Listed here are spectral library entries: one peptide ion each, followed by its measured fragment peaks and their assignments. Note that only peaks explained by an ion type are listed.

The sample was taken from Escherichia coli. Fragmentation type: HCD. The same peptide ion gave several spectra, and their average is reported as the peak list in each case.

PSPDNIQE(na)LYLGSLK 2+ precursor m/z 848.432
101.071(19) Imm-Q
129.102(71) y1-H2O
130.087(62) y1-NH3
136.076(55) Imm-Y
147.113(100) y1
157.097(92) a2
185.092(62) b2
201.124(16) internal SL
213.087(33) internal PD
260.198(32) y2
327.130(49) internal PDN
404.250(22) y4
756.390(37) y13^2
799.909(18) y14^2
1072.567(49) y9
1185.656(20) y10
1299.696(38) y11
1414.717(28) y12
1511.771(55) y13
1598.813(24) y14
Certainty: very strong

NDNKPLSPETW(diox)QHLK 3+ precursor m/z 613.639
102.055(20) Imm-E
110.071(100) Imm-H
129.103(93) y1-H2O
130.086(39) y1-NH3
147.113(63) y1
202.082(16) a2
230.077(31) b2
260.197(20) y2
397.257(23) y3
548.767(43) b10^2
811.340(19) internal PETW(diox)QH
844.432(29) y6
973.472(16) y7
1070.531(31) y8
Certainty: very strong

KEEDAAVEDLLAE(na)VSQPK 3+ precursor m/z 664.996
101.071(16) Imm-Q
101.107(9) a1
102.055(19) Imm-E
129.102(95) y1-H2O
130.086(25) y1-NH3
147.113(44) y1
185.129(9) internal LA
226.155(20) y2-H2O
240.135(16) b2-H2O
244.166(100) y2
245.077(11) internal ED
258.146(9) b2
355.198(14) y3-NH3
459.258(10) y4
644.288(22) b6
709.349(12) y6
743.358(12) b7
780.385(32) y7
893.472(20) y8
987.424(16) b9
1006.558(9) y9
1121.588(9) y10
1250.628(13) y11
Certainty: very strong